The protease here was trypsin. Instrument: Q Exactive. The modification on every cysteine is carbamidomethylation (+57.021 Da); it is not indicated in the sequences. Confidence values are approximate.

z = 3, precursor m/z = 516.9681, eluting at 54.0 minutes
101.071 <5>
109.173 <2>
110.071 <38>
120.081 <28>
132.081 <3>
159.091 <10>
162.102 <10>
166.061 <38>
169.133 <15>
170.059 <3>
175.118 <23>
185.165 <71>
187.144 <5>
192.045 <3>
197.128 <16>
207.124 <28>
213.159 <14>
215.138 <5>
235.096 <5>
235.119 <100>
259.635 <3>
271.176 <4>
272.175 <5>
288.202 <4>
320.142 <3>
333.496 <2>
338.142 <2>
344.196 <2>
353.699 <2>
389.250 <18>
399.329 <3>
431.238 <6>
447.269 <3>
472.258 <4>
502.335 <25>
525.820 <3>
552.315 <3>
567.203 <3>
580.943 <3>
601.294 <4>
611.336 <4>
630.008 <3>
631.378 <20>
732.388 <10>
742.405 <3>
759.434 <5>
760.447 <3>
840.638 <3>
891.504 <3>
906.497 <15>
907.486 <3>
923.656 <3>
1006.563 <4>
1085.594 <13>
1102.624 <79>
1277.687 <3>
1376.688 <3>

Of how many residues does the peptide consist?
The peptide is 13 residues long.

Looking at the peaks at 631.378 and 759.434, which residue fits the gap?
Difference 128.056, in line with glutamine (Q) (residue mass 128.059).

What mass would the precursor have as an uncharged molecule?
1547.882 Da, calculated as (m/z − 1.00728) × 3.

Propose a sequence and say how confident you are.
VLPHPVFQELTIR (99%)

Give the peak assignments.
101.071 Imm-Q | 110.071 Imm-H | 120.081 Imm-F | 169.133 int(PV-CO) | 175.118 y1 | 185.165 a2 | 187.144 int(LT-CO) | 197.128 int(PV) | 207.124 int(PH-CO) | 213.159 b2 | 215.138 int(LT) | 235.119 int(PH) | 271.176 y2-NH3 | 288.202 y2 | 344.196 int(PVF) | 389.250 y3 | 431.238 int(PHPV) | 447.269 b4 | 472.258 int(PVFQ) | 502.335 y4 | 601.294 int(PVFQE) | 611.336 y10-H2O++ | 631.378 y5 | 742.405 y6-NH3 | 759.434 y6 | 906.497 y7 | 1085.594 y9-NH3 | 1102.624 y9

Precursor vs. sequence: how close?
Theoretical m/z 516.9681; mass error 0.0 ppm.

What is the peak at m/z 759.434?
It is y6 at m/z 759.434: the last 6 residues (QELTIR), charge 1+.